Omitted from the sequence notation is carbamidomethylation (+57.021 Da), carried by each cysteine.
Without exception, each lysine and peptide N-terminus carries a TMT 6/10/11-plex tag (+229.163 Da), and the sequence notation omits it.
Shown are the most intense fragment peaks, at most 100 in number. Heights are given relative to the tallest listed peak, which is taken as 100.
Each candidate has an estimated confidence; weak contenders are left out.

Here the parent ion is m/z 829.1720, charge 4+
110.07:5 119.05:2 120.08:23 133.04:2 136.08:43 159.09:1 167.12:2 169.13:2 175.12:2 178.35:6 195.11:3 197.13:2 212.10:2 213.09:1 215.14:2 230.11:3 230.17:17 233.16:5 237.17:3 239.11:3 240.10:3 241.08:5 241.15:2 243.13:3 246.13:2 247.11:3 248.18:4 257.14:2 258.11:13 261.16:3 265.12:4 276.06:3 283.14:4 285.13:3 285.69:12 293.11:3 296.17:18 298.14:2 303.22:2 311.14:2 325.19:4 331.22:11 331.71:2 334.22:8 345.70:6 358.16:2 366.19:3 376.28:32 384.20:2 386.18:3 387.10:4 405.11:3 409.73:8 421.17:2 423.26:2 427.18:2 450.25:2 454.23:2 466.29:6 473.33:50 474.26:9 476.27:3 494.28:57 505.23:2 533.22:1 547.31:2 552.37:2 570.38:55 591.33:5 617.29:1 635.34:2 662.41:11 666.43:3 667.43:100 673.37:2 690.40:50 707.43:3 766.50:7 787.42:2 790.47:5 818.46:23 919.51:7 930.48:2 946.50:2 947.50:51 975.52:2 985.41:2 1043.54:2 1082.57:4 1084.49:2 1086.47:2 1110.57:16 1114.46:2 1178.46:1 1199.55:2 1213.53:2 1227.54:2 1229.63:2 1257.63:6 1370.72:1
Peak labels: 110.07 is imm H, 120.08 is imm F, 133.04 is imm C(cam), 136.08 is imm Y, 167.12 is internal PP-CO, 169.13 is internal PV-CO, 195.11 is internal PP, 197.13 is internal PV, 215.14 is internal LE-CO, 230.11 is internal QE-CO, 230.17 is cleaved tag, 233.16 is internal FL-CO, 237.17 is y2++, 239.11 is internal TH, 240.10 is internal QE-H2O, 243.13 is internal LE, 257.14 is internal HF-CO, 258.11 is internal QE, 261.16 is internal FL, 265.12 is internal EY-CO, 276.06 is internal DC, 283.14 is internal YF-CO, 285.13 is internal HF, 285.69 is y3++, 293.11 is internal EY, 303.22 is a1+, 311.14 is internal YF, 325.19 is internal PVQ, 331.22 is b1+, 334.22 is y4++, 358.16 is internal LED, 376.28 is y1+, 384.20 is internal HFV, 386.18 is internal THF, 387.10 is internal EDC-H2O, 405.11 is internal EDC, 421.17 is internal QEY, 454.23 is internal PVQE, 466.29 is a2+, 473.33 is y2+, 494.28 is b2+, 505.23 is internal FLED, 533.22 is internal M(+15.99)THF, 552.37 is y3-H2O+, 570.38 is y3+, 591.33 is b3+, 617.29 is internal PVQEY, 662.41 is a4+, 667.43 is y4+, 690.40 is b4+, 766.50 is y5+, 790.47 is a5+, 818.46 is b5+, 919.51 is a6+, 930.48 is b6-NH3+, 947.50 is b6+, 1082.57 is a7+, 1110.57 is b7+, 1229.63 is a8+, 1257.63 is b8+, 1370.72 is b9+
Top candidate: TYPVQEYFLEDCIQM(+15.99)THFVPPPK
Est. probability: 0.99
PTMs: oxidation on M15
Molecular formula: C148[13C]8H231N31[15N]2O42S2
Calculated monoisotopic mass: 3312.6605 Da
Precursor mass error: -0.5 ppm
Bonds covered: 14 of 22
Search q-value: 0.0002
Protein match: ATP-dependent RNA helicase A (DHX9, Q08211)
Protein's organism: Homo sapiens
Order not shown by the fragments: E10-F18

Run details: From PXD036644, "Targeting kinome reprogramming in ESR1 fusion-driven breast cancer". Organisms in this study: Homo sapiens and Mus musculus. Recorded for this sample: material: patient-derived xenograft tumor; clinical group: ER-positive breast cancer; fraction: 04. Protease used: trypsin. Mass spectrometer: LTQ Orbitrap. Fragmentation method: HCD.